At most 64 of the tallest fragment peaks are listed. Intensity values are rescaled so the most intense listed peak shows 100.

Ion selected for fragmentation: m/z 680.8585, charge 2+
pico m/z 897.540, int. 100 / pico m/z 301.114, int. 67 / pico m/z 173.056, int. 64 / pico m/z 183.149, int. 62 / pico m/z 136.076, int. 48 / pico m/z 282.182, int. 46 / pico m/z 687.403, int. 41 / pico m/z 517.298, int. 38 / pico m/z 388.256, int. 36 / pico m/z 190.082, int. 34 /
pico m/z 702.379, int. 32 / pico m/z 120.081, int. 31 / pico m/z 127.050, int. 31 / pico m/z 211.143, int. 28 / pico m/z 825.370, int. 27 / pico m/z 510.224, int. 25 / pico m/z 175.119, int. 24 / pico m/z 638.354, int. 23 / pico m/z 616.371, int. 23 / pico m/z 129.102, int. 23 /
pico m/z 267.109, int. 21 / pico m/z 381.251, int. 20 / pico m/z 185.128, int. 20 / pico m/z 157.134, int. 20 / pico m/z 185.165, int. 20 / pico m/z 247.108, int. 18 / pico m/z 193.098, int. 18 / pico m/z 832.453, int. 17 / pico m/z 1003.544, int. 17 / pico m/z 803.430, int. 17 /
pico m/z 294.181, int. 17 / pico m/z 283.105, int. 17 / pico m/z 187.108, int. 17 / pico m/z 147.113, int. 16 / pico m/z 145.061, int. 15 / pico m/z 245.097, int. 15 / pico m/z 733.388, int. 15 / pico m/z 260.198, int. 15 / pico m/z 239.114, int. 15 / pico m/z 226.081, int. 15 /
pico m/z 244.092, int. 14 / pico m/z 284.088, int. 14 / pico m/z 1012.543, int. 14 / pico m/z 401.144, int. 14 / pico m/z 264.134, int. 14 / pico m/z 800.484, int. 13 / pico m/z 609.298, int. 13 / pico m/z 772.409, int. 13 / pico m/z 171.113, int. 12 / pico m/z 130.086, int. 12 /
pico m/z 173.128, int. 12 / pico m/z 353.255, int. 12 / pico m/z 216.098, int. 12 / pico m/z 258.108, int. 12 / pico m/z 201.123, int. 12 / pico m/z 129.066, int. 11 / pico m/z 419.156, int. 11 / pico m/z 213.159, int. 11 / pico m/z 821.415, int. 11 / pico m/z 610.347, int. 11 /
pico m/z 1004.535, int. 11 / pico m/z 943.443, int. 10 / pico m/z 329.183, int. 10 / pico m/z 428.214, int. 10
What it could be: {"GDQYPIAVEGALK": "99%"}
Modifications: none
Elemental formula: C61H97N15O20
Precursor error: -0.7 ppm
Explained intensity: 43%
Backbone bonds with an ion: 10 of 12
Protein match: Glutamine--fructose-6-phosphate aminotransferase [isomerizing] (glmS, B4F0F0)
Position in protein: 473-485
Protein's organism: Proteus mirabilis
Precursor neutral mass: 1359.702 Da
Stretches of unproven order: G1-D2, G10-A11
Annotation:
ion	m/z
y1	147.113
y2	260.198
y4	388.256
y5	517.298
y6	616.371
y7	687.403
y8	800.484
y9	897.540
b2	173.056
b3	301.114
y1-18	129.102
y1-17	130.086
b3-18	283.105
b3-17	284.088
a2	145.061
int EGA	258.108
int PIA	282.182
int PIAV	381.251
imm(Y)	136.076
Likely co-fragmented peptide: HESGVVTDPITVTPETSLR, 3+, precursor 680.02. Ions: y1 175.119, b2 267.109, b6 609.298, y6 702.379, y7 803.430, b8 825.370, y9 1003.544

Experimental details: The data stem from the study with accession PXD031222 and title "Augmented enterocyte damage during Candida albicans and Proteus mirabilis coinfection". The study's record names Candida albicans and Proteus mirabilis HI4320. Recorded for this sample: strain: HI4320; medium: KBM cell culture medium; treatment: none (unconditioned medium); time: 5 h. Protein digestion was performed with trypsin. Source instrument: Q Exactive HF.